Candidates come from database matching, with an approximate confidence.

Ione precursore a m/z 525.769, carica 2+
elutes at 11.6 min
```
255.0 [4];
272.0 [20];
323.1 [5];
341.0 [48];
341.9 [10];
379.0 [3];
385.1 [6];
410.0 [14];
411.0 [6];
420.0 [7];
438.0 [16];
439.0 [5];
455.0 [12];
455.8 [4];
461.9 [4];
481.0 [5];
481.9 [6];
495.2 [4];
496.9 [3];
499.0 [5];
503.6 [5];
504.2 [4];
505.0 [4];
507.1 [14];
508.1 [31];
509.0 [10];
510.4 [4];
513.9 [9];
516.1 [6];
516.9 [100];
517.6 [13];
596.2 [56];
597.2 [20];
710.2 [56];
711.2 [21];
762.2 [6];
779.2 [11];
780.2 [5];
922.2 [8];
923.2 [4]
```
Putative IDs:
#1 EEIYMLPR	30%
#2 another sequence or form	70%
Matched peaks: 255.0 -> y(2)-NH3; 272.0 -> y(2); 385.1 -> y(3); 507.1 -> a(4); 516.1 -> y(4); 516.9 -> prec-H2O++; 517.6 -> prec-NH3++; 779.2 -> b(6); 780.2 -> b(6) isotope

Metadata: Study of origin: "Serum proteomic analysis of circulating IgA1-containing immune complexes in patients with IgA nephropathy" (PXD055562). The material is from Homo sapiens. Peptides were generated by digestion with trypsin. The peptides were measured on LTQ Orbitrap Velos. Expect fragment mass errors of up to 0.5 m/z.